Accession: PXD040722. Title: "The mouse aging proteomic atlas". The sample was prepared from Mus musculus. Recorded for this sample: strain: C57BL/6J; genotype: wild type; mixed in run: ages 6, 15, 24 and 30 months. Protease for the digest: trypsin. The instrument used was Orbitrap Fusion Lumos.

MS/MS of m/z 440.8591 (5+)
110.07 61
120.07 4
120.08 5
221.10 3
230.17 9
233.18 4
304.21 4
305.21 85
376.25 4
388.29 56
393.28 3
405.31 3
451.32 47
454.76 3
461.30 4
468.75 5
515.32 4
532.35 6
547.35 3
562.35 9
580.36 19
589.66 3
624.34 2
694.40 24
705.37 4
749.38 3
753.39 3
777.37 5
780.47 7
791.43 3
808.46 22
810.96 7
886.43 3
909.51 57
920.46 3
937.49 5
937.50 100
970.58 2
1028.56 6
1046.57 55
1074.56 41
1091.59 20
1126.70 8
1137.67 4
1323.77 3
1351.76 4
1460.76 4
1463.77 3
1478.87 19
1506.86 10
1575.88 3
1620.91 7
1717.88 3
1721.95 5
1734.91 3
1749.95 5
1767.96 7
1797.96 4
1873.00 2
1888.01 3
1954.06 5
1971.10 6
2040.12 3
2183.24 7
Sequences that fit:
* (tmtpro)-ARFEEHK(tmtpro)NEK(tmtpro) (prob. 0.99)
Mods: a TMTpro tag on the N-terminus, a TMTpro tag on K7 and a TMTpro tag on K10
Formula: C79[13C]21H161N21[15N]6O27
Monoisotopic mass: 2199.2582 Da
Precursor mass error: +0.4 ppm
Backbone bonds with an ion: 8 of 9
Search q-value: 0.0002
Protein: NADH dehydrogenase [ubiquinone] 1 beta subcomplex subunit 9 (Ndufb9, Q9CQJ8)
Location: 46-55
Protein's organism: Mus musculus
Neutral mass: 2199.259 Da
Peak labels: 451.32 [y1]; 580.36 [y2]; 694.40 [y3]; 1126.70 [y4]; 376.25 [b1]; 532.35 [b2]; 808.46 [b4]; 937.50 [b5]; 1074.56 [b6]; 1506.86 [b7]; 1620.91 [b8]; 810.96 [b8^2]; 1749.95 [b9]; 562.35 [y2-18]; 515.32 [b2-17]; 791.43 [b4-17]; 780.47 [a4]; 909.51 [a5]; 1046.57 [a6]; 1478.87 [a7]; 1721.95 [a9]; 547.35 [internal-K(tmtpro)N]; 110.07 [imm H]; 120.08 [imm F]; 305.21 [whole tag]